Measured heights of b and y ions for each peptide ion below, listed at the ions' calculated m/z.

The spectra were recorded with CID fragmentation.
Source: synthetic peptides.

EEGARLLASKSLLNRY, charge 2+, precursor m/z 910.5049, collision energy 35
452.225 2 y3
526.298 2 y9(2+)
543.252 6 b5
565.309 3 y4
571.812 2 b11(2+)
582.840 2 y10(2+)
628.354 2 b12(2+)
639.382 2 y11(2+)
656.336 2 b6
678.393 3 y5
684.896 1 b13(2+)
717.433 2 y12(2+)
741.917 4 b14(2+)
752.952 3 y13(2+)
765.425 9 y6
769.420 4 b7
781.462 100 y14(2+)
819.968 60 b15(2+)
840.457 7 b8
845.984 72 y15(2+)
893.520 24 y7
927.489 2 b9
980.552 9 y8
1051.589 12 y9
1055.584 6 b10
1164.674 11 y10
1255.700 3 b12
1277.758 15 y11
1368.785 4 b13
1482.828 2 b14

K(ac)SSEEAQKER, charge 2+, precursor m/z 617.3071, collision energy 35
175.119 3 y1
258.145 22 b2
304.162 28 y2
345.177 12 b3
380.701 3 y6(2+)
432.257 52 y3
445.222 4 y7(2+)
474.219 30 b4
488.738 56 y8(2+)
530.251 2 b9(2+)
532.254 15 y9(2+)
560.315 37 y4
603.262 37 b5
631.352 93 y5
674.299 7 b6
760.395 100 y6
802.358 19 b7
889.437 52 y7
930.453 4 b8
976.469 91 y8
1059.495 25 b9
1063.501 37 y9

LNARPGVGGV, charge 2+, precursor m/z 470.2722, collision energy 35
175.108 14 y2
228.134 44 b2
299.171 51 b3
321.190 15 y7(2+)
331.198 5 y4
354.711 2 b7(2+)
356.709 38 y8(2+)
383.222 1 b8(2+)
388.219 23 y5
411.733 3 b9(2+)
413.730 5 y9(2+)
455.272 8 b4
552.325 10 b5
609.347 7 b6
641.373 100 y7
712.410 29 y8
765.437 2 b8
826.453 2 y9

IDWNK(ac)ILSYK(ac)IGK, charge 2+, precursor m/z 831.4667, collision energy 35
317.218 13 y3
487.324 22 y4
506.777 1 b8(2+)
529.241 2 b4
567.350 2 y9(2+)
588.308 6 b9(2+)
650.387 19 y5
673.361 3 b10(2+)
699.346 4 b5
717.411 4 y11(2+)
729.903 2 b11(2+)
737.419 74 y6
758.414 2 b12(2+)
812.430 37 b6
850.503 100 y7
925.514 22 b7
963.587 89 y8
1012.546 3 b8
1175.609 6 b9
1345.715 6 b10
1458.799 12 b11
1515.821 4 b12

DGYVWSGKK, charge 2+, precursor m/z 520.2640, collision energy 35
275.208 1 y2
332.229 4 y3
336.119 40 b3
352.708 3 y6(2+)
419.261 17 y4
434.240 16 y7(2+)
435.187 11 b4
462.751 100 y8(2+)
605.341 73 y5
621.267 5 b5
704.409 59 y6
708.299 2 b6
765.320 1 b7
867.472 3 y7
893.415 3 b8

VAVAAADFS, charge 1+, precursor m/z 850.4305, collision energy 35
341.218 1 b4
412.255 5 b5
483.293 9 b6
510.219 4 y5
581.257 8 y6
598.320 24 b7
680.325 4 y7
745.388 100 b8

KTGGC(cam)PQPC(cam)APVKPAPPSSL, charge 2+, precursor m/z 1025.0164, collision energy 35
403.219 5 y4
500.271 100 y5
504.223 7 b5
571.309 2 y6
601.276 3 b6
660.853 2 y13(2+)
668.361 25 y7
729.335 23 b7
739.866 4 b14(2+)
773.408 4 y15(2+)
775.384 1 b15(2+)
796.456 23 y8
823.911 1 b16(2+)
826.388 2 b8
853.424 2 y16(2+)
881.934 2 y17(2+)
895.525 2 y9
910.445 7 y18(2+)
915.953 6 b18(2+)
959.469 12 b19(2+)
960.969 14 y19(2+)
986.418 5 b9
992.578 40 y10
1057.455 30 b10
1063.615 7 y11
1154.508 3 b11
1223.645 2 y12
1253.577 24 b12
1320.698 61 y13
1381.672 55 b13
1478.724 2 b14
1545.809 23 y15
1549.761 65 b15
1819.883 2 y18

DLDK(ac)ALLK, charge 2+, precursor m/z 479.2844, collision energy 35
147.113 8 y1
229.118 19 b2
260.197 19 y2
344.145 10 b3
365.229 7 y6(2+)
373.281 10 y3
421.771 5 y7(2+)
444.318 18 y4
514.251 6 b4
585.288 6 b5
614.424 18 y5
698.372 18 b6
729.451 100 y6
811.456 25 b7
842.535 3 y7